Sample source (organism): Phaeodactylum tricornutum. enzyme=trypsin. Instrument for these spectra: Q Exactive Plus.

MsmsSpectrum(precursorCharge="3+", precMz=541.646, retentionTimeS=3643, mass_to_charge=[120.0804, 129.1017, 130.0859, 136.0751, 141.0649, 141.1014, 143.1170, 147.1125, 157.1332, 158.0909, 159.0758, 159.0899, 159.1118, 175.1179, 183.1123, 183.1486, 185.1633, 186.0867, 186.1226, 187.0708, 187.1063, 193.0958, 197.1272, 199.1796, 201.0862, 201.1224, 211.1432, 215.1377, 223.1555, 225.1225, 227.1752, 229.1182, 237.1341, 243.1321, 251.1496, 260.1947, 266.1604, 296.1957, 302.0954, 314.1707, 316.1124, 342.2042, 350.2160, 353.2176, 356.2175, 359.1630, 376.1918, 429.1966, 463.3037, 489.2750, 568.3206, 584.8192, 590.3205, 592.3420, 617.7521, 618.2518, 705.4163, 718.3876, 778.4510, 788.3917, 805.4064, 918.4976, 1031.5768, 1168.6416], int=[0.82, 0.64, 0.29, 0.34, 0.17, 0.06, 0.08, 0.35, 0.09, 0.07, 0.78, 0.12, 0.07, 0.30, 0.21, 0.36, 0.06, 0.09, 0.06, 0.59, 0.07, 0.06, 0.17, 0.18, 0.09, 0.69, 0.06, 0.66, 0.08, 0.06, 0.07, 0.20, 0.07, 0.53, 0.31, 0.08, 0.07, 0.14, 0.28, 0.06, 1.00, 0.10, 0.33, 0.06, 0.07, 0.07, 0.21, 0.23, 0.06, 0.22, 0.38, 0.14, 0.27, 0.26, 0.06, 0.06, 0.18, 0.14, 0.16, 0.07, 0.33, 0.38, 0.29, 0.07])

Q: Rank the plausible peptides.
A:
* IELVHLLSQTLNSR, 99%

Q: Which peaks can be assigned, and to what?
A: 158.09 is y1-NH3 | 175.12 is y1 | 215.14 is a2 | 225.12 is b2-H2O | 243.13 is b2 | 350.22 is internal LVH | 353.22 is b6++ | 356.22 is b3 | 359.16 is y3-NH3 | 376.19 is y3 | 463.30 is internal LVHL | 489.28 is y4 | 584.82 is y10++ | 590.32 is y5 | 592.34 is b5 | 705.42 is b6 | 718.39 is y6 | 788.39 is y7-NH3 | 805.41 is y7 | 918.50 is y8 | 1031.58 is y9 | 1168.64 is y10

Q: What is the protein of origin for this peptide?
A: Uncharacterized protein (PTTT1_LOCUS25346, A0A8J9TDP9), residues 507 to 520.

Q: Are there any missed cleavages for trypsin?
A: No site was missed.